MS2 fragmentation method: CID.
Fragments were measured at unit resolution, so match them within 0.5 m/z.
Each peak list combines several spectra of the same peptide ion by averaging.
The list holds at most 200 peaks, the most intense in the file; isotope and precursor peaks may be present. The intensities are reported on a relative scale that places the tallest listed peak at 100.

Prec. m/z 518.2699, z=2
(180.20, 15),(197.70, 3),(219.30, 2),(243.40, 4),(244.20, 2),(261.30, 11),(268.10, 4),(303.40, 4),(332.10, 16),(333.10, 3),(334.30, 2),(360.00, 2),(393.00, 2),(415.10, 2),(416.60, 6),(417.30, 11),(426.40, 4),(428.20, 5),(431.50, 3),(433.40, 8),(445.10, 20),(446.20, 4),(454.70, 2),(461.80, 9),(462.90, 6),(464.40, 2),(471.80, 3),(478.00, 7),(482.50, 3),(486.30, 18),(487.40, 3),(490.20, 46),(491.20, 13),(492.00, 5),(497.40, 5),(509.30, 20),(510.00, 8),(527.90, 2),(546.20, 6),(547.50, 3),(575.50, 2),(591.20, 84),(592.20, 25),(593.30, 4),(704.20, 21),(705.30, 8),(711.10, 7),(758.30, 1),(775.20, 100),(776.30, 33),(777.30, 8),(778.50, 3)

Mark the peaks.
261.30 b2, 332.10 b3, 445.10 b4, 446.20 b4 isotope, 461.80 y8(2+), 490.20 y4, 491.20 y4 isotope, 509.30 precursor-H2O(2+), 546.20 b5, 591.20 y5, 592.20 y5 isotope, 704.20 y6, 705.30 y6 isotope, 775.20 y7, 776.30 y7 isotope

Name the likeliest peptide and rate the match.
LM(+15.99)AITPAM(+15.99)R - very high, 99%

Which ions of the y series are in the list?
y4, y5, y6, y7 and y8.

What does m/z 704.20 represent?
The ion y6 accounts for m/z 704.20: the last 6 residues (ITPAMR), charge 1+.

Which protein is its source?
1-deoxy-D-xylulose-5-phosphate synthase (dxs, P77488), residues 339 to 347.

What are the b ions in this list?
b2, b3, b4 and b5.